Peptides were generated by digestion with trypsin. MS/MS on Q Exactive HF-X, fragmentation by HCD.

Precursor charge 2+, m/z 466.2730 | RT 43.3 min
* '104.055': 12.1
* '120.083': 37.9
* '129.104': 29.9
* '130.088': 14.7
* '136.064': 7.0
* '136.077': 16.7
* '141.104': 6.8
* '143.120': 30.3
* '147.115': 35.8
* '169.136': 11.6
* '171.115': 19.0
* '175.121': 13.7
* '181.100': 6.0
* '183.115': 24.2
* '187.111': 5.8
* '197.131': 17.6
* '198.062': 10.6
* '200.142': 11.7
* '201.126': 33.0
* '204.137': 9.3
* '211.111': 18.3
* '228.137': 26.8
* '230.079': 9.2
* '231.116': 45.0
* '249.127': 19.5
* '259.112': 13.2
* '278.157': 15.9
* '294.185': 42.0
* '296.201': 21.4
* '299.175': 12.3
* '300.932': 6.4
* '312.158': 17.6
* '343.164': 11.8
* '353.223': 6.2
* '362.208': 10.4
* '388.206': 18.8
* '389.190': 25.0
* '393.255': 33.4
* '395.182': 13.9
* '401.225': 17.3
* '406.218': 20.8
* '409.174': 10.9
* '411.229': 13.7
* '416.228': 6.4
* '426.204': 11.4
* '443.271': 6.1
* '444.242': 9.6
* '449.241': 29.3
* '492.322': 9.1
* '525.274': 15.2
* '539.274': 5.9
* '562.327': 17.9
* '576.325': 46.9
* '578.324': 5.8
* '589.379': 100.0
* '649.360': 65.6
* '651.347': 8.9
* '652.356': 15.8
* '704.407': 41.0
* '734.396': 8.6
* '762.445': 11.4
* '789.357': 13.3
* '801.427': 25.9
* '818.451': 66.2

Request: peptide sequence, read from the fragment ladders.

Neutral precursor mass: 930.531 Da, from m/z 466.2730 at charge 2+.

For the y series, read from the C-terminus and start from water plus a proton (19.018):
y1 147.115: +128.097 = K
y2 294.185: +147.070 = F
y3 393.255: +99.070 = V
y4 492.322: +99.067 = V
y5 589.379: +97.057 = P
y6 704.407: +115.028 = D
y7 818.451: +114.044 = N
Interval from the last y ion to the full peptide (MH+): 113.09 = L/I

Series: b; read from: N-terminus; start: a proton (1.007):
b2 228.137: +227.130 = a gap, perhaps A + R, or L/I + N, or Q + V
b3 343.164: +115.027 = D

We match the spectrum to INDPVVFK, calculated mass 930.517 Da. The masses do not tell L from I, so that choice is not read from the ladders.

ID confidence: high
Explained peaks: {"y1": 147.12, "y2": 294.19, "y3": 393.26, "y4": 492.32, "y5": 589.38, "y6": 704.41, "y7": 818.45, "b2": 228.14, "b3": 343.16, "y1-H2O": 129.10, "y1-NH3": 130.09, "y7-NH3": 801.43, "b2-NH3": 211.11, "a2": 200.14, "int PVV": 296.20, "int DPV": 312.16, "int DPVV": 411.23, "int NDPV": 426.20, "int PVVF": 443.27, "immonium F": 120.08}
Probable co-eluting peptide: LGISLSGTGK (2+, m/z 466.78): b2 171.12, y2 204.14, y4 362.21, y5 449.24, y6 562.33, y7 649.36, y8 762.45